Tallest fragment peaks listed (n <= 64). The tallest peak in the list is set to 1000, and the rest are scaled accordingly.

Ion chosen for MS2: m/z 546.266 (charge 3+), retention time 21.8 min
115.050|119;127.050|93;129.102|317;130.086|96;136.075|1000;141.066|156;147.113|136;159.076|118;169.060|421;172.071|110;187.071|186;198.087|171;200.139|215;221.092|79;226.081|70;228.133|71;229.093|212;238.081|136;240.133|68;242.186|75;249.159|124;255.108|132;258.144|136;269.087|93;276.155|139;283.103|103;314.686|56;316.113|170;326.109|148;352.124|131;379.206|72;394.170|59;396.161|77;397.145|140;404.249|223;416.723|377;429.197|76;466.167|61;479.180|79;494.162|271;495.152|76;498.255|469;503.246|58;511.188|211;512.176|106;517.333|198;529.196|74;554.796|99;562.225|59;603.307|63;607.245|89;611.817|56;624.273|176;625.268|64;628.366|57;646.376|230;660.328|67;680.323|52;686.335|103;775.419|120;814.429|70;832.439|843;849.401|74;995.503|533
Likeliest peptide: EGGGNNLYGEELKEK, probability 0.99
PTMs: none
Matched intensity: 78%
Bond coverage: 12 of 14
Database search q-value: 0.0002
Observed mass: 1635.776 Da
Ion assignments: [(115.050, "int. GG"), (129.102, "y1-18"), (130.086, "y1-17"), (136.075, "imm Y"), (147.113, "y1"), (159.076, "a2"), (169.060, "b2-18"), (172.071, "int. GN"), (187.071, "b2"), (200.139, "int. NL-28"), (221.092, "int. YG"), (226.081, "b3-18"), (228.133, "int. NL"), (229.093, "int. NN"), (242.186, "int. LK"), (258.144, "y2-18"), (276.155, "y2"), (283.103, "b4-18"), (314.686, "y5-18(2+)"), (316.113, "int. GEE"), (379.206, "y6-18(2+)"), (397.145, "b5-18"), (404.249, "y3"), (416.723, "y7(2+)"), (429.197, "int. GEEL"), (498.255, "y8(2+)"), (503.246, "y14(3+)"), (511.188, "b6-18"), (512.176, "b6-17"), (517.333, "y4"), (529.196, "b6"), (554.796, "y9(2+)"), (603.307, "y10-17(2+)"), (611.817, "y10(2+)"), (624.273, "b7-18"), (628.366, "y5-18"), (646.376, "y5"), (660.328, "y11-17(2+)"), (775.419, "y6"), (814.429, "y7-18"), (832.439, "y7"), (995.503, "y8")]

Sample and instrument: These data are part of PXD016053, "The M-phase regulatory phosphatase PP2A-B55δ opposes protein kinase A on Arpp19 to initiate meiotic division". The sample analysed here came from Xenopus laevis. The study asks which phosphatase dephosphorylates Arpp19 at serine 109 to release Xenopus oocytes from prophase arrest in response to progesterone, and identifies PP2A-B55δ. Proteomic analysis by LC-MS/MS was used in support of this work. Proteins were digested with trypsin. Data were collected on Q Exactive Plus.